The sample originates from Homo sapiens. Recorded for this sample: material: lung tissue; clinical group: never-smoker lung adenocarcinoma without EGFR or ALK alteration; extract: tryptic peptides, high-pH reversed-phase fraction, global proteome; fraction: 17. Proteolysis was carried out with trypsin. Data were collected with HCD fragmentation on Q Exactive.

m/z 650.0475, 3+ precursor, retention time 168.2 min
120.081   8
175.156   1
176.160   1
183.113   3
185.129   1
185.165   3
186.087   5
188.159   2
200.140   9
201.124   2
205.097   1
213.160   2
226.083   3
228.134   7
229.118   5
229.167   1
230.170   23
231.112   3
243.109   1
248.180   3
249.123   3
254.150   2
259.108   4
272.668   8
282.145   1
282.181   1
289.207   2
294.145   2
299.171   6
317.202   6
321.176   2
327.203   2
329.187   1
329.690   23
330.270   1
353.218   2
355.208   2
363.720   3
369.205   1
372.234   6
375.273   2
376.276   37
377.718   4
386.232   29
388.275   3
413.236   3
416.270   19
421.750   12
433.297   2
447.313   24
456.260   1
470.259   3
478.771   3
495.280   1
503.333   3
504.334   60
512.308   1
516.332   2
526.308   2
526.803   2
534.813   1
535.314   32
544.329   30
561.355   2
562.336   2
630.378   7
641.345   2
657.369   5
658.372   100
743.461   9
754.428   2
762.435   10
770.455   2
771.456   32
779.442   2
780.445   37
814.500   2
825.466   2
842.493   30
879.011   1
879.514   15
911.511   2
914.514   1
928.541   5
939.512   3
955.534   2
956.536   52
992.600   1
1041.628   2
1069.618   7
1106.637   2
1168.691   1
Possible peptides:
- [TMT6plex]-SVQNLANLVEFGAK[TMT6plex] (confidence 99%)
PTMs: a TMT 6/10/11-plex tag on the N-terminus and a TMT 6/10/11-plex tag on K14
Bonds covered: 12 of 13
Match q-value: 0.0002
Protein's organism: Homo sapiens
Order not shown by the fragments: E10-F11
Matched peaks: y1 at 376.276, y2 at 447.313, y3 at 504.334, y5 at 780.445, y6 at 879.514, y7 at 992.600, y8 at 1106.637, b1 at 317.202, b2 at 416.270, b3 at 544.329, b4 at 658.372, b5 at 771.456, b6 at 842.493, b7 at 956.536, b8 at 1069.618, b9 at 1168.691, y5-H2O at 762.435, b4-NH3 at 641.345, b5-NH3 at 754.428, b6-NH3 at 825.466, b7-NH3 at 939.512, a1 at 289.207, a2 at 388.275, a3 at 516.332, a4 at 630.378, a5 at 743.461, a6 at 814.500, a7 at 928.541, a8 at 1041.628, internal LA at 185.129, internal LV-CO at 185.165, internal AN at 186.087, internal VQ-CO at 200.140, internal VE-CO at 201.124, internal FG at 205.097, internal LV at 213.160, internal VQ at 228.134, internal VE at 229.118, internal QN at 243.109, internal NLA at 299.171, internal NLV at 327.203, F immonium at 120.081, tag ion at 230.170